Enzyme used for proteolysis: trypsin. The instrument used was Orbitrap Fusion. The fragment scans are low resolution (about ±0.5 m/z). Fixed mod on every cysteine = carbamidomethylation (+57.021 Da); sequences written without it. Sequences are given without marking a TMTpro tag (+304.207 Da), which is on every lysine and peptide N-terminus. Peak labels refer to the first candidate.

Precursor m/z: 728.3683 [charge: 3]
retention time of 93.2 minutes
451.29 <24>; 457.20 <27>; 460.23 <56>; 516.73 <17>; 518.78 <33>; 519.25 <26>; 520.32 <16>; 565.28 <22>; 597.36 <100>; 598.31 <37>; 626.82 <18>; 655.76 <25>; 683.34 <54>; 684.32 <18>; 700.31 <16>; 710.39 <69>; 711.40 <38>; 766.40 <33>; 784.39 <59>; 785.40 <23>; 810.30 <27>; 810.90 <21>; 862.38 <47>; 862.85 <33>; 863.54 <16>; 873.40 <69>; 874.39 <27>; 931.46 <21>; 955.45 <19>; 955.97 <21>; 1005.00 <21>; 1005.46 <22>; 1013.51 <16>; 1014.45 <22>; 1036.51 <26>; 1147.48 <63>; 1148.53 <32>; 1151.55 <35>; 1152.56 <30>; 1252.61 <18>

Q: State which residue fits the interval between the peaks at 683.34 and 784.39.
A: The separation is 101.05, consistent with threonine (T) at residue mass 101.05.

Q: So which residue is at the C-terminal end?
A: Arginine, R.

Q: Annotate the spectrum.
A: 460.23 -> y3 | 516.73 -> b7^2 | 518.78 -> y7^2 | 565.28 -> b8-H2O^2 | 597.36 -> y4 | 598.31 -> y4+i | 626.82 -> y9^2 | 655.76 -> b9^2 | 683.34 -> b4 | 684.32 -> b4+i | 700.31 -> y10^2 | 710.39 -> y5 | 711.40 -> y5+i | 766.40 -> b5-H2O | 784.39 -> b5 | 785.40 -> b5+i | 862.38 -> b12^2 | 873.40 -> y6 | 874.39 -> y6+i | 931.46 -> b6 | 955.45 -> b13^2 | 1005.46 -> b14^2 | 1014.45 -> b7-H2O | 1036.51 -> y7 | 1147.48 -> b8 | 1148.53 -> b8+i | 1151.55 -> y8 | 1152.56 -> y8+i | 1252.61 -> y9

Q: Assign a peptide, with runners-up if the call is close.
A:
1. ASGYTFTDYYLHWVR - almost certain

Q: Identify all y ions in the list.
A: y3, y4, y5, y6, y7, y8, y9 and y10.